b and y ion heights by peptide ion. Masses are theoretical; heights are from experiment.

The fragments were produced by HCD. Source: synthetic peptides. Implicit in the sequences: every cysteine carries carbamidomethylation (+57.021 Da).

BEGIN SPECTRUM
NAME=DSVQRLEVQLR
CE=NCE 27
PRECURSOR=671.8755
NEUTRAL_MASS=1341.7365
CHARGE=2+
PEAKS
175.119|10 = y1
203.066|1 = b2
288.203|1 = y2
302.135|1 = b3
414.714|1 = b7++
416.262|2 = y3
430.193|1 = b4
457.283|1 = y7++
464.248|1 = b8++
515.330|9 = y4
528.278|1 = b9++
570.846|2 = y9++
584.820|1 = b10++
586.294|3 = b5
614.362|100 = y10++
644.373|4 = y5
757.457|6 = y6
828.421|8 = b7
927.489|3 = b8
1055.548|4 = b9
1168.632|5 = b10
END SPECTRUM

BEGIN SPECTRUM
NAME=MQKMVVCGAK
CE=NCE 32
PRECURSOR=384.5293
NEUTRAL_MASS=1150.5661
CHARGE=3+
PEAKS
147.113|39 = y1
218.105|4 = y4++
218.150|17 = y2
260.106|26 = b2
267.639|2 = y5++
275.171|44 = y3
435.202|100 = y4
446.741|3 = y8++
519.242|27 = b4
534.270|58 = y5
618.310|15 = b5
633.339|33 = y6
764.379|39 = y7
892.474|2 = y8
END SPECTRUM

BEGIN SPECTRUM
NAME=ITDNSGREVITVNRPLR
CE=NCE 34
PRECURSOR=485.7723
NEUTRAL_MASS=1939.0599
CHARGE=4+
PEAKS
175.119|9 = y1
215.139|4 = b2
428.262|2 = y7++
470.616|1 = y12+++
484.804|2 = y8++
499.627|3 = y13+++
534.338|3 = y9++
537.641|31 = y14+++
575.983|39 = y15+++
598.859|3 = y10++
609.666|100 = y16+++
744.363|1 = b7
826.939|2 = b15++
972.474|1 = b9
END SPECTRUM

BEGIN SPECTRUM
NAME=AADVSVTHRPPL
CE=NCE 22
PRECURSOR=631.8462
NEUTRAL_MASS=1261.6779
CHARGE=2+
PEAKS
258.108|27 = b3
326.207|97 = y3
357.177|19 = b4
444.209|13 = b5
453.761|26 = y8++
482.309|46 = y4
503.296|87 = y9++
543.277|12 = b6
560.809|40 = y10++
619.367|56 = y5
644.325|10 = b7
720.415|87 = y6
781.384|22 = b8
819.484|39 = y7
906.516|78 = y8
937.485|100 = b9
END SPECTRUM

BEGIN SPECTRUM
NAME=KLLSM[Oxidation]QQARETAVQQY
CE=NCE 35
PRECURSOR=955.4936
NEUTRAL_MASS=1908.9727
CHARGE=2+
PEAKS
182.081|100 = y1
242.186|54 = b2
310.140|55 = y2
355.270|85 = b3
438.198|22 = y3
442.302|21 = b4
651.845|46 = b11++
687.364|96 = b12++
736.898|60 = b13++
800.927|56 = b14++
864.957|43 = b15++
891.446|14 = y15++
916.492|19 = b8
994.495|32 = y8
1065.532|46 = y9
1193.591|39 = y10
1321.650|23 = y11
1472.789|14 = b13
END SPECTRUM

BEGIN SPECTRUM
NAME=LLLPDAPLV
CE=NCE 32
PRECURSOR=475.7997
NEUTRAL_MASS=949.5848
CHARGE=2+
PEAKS
118.086|95 = y1
227.175|100 = b2
231.170|22 = y2
328.223|76 = y3
437.312|19 = b4
611.340|27 = y6
623.376|92 = b6
724.424|19 = y7
END SPECTRUM

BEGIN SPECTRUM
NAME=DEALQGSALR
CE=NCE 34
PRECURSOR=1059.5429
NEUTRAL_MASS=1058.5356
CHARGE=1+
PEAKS
175.119|68 = y1
245.077|23 = b2
288.203|7 = y2
316.114|68 = b3
359.240|6 = y3
429.198|26 = b4
503.294|10 = y5
557.257|7 = b5
631.352|7 = y6
701.310|6 = b7
744.436|4 = y7
772.347|5 = b8
815.473|51 = y8
885.431|2 = b9
944.516|100 = y9
END SPECTRUM

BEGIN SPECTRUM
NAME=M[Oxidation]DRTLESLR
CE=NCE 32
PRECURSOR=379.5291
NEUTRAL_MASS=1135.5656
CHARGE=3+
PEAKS
144.605|1 = y2++
175.119|68 = y1
188.121|3 = y3++
210.089|2 = b3++
260.613|3 = b4++
263.070|1 = b2
288.203|20 = y2
375.235|100 = y3
419.171|8 = b3
437.759|20 = y7++
495.272|25 = y8++
504.278|79 = y4
520.218|16 = b4
617.362|9 = y5
633.302|6 = b5
718.409|7 = y6
762.345|1 = b6
END SPECTRUM

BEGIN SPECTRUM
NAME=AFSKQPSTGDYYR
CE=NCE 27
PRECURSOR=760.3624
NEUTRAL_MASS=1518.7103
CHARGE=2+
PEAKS
175.119|2 = y1
219.113|3 = b2
306.145|3 = b3
338.182|1 = y2
434.240|11 = b4
501.246|8 = y3
543.746|1 = y9++
562.298|41 = b5
607.794|7 = y10++
616.273|1 = y4
651.310|14 = y11++
659.351|1 = b6
673.294|3 = y5
673.307|3 = b12++
724.844|3 = y12++
746.383|1 = b7
774.342|2 = y6
847.431|1 = b8
861.374|4 = y7
958.427|100 = y8
1019.479|3 = b10
1086.485|23 = y9
1214.580|1 = y10
1301.612|2 = y11
1345.606|1 = b12
END SPECTRUM

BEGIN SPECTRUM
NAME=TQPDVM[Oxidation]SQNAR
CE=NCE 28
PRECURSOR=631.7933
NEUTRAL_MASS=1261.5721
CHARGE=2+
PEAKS
175.119|1 = y1
230.114|33 = b2
246.156|1 = y2
360.199|1 = y3
411.200|1 = y7++
442.193|1 = b4
488.258|1 = y4
517.240|100 = y9++
541.262|1 = b5
575.290|3 = y5
581.269|1 = y10++
722.325|5 = y6
821.393|4 = y7
936.420|2 = y8
1033.473|66 = y9
END SPECTRUM

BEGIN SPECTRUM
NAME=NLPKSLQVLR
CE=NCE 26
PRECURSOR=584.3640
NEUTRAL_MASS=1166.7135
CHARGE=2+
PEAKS
175.119|2 = y1
228.134|9 = b2
288.203|1 = y2
325.187|2 = b3
387.271|1 = y3
422.274|2 = y7++
440.766|1 = b8++
453.282|1 = b4
470.801|100 = y8++
515.330|2 = y4
527.343|5 = y9++
628.414|2 = y5
653.398|1 = b6
715.446|12 = y6
843.541|3 = y7
940.594|40 = y8
993.609|1 = b9
END SPECTRUM

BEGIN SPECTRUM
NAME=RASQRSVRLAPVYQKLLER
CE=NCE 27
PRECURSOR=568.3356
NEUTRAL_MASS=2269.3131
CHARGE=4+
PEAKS
175.119|84 = y1
300.172|11 = b5++
304.162|9 = y2
329.716|8 = y5++
352.212|5 = b9+++
375.892|18 = b10+++
417.246|26 = y3
441.265|21 = b12+++
495.620|43 = b13+++
530.330|64 = y4
538.306|68 = b14+++
581.004|100 = b15+++
618.699|19 = b16+++
652.722|11 = y16+++
656.394|16 = b17+++
658.425|34 = y5
661.394|19 = b12++
699.408|58 = b18+++
742.926|11 = b13++
786.483|13 = y6
806.955|12 = b14++
END SPECTRUM